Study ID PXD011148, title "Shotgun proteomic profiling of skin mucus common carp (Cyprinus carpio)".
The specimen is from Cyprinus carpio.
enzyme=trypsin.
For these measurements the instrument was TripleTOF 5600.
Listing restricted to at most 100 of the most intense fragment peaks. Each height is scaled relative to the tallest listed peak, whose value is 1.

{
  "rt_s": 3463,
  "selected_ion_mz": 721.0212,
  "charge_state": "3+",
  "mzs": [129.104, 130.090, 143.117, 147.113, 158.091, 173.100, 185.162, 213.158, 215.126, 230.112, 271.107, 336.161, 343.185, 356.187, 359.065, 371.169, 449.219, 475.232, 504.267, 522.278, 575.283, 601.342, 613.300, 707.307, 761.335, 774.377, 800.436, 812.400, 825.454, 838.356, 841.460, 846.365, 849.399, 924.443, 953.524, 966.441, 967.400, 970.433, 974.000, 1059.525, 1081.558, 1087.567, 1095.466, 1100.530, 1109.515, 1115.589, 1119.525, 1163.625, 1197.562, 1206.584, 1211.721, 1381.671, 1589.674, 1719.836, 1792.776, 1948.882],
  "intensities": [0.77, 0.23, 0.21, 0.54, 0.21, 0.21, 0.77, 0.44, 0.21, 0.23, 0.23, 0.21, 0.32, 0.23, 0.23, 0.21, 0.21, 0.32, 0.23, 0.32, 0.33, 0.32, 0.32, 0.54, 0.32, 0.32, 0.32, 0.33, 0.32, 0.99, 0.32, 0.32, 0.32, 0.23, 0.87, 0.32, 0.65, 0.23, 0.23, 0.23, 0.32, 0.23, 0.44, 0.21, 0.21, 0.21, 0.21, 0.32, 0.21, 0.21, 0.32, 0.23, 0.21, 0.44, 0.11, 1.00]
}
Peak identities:
* 1948.882 = y16
* 838.356 = y7
* 953.524 = b8
* 185.162 = a2
* 967.400 = y8
* 707.307 = y6
* 1095.466 = y9
* 213.158 = b2
* 1719.836 = y14
* 475.232 = y4
* 825.454 = b7
* 966.441 = y16-NH3++
* 158.091 = y1-NH3
Assignment: IVNDLRNQIQEMTMDNAR, high, 99%
Chemical formula: C87H149N29O31S2
Error: +0.1 ppm
Matched intensity: 38%
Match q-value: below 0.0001
Measured neutral mass: 2160.042 Da